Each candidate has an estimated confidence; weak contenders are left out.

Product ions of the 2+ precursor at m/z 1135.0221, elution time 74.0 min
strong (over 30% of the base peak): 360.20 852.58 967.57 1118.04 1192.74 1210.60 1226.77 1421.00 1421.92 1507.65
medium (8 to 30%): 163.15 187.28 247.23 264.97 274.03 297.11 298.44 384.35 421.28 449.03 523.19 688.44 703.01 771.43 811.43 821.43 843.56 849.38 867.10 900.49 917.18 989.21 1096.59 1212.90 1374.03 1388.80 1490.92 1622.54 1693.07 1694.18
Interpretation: YTIAQANSPLNEDNTFADER
Match confidence: 0.99
Competing matches: n/a
PTMs: none; Chemical formula: C96H145N27O37; Theoretical neutral mass: 2268.0295 Da; Explained intensity: 52%; Observed mass: 2268.030 Da
Peak assignments:
- 852.58: y7
- 967.57: y8
- 1096.59: y9
- 1210.60: y10
- 1421.00: y12
- 1507.65: y13
- 811.43: y14^2+
- 1693.07: y15
- 264.97: b2
- 849.38: b8
- 247.23: b2-H2O
- 360.20: b3-H2O
- 421.28: a4
- 821.43: a8
- 1421.92: y12 isotope
- 1694.18: y15 isotope

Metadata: The digestion used trypsin. Method used for fragmentation: HCD. Expect fragment mass errors of up to 0.5 m/z.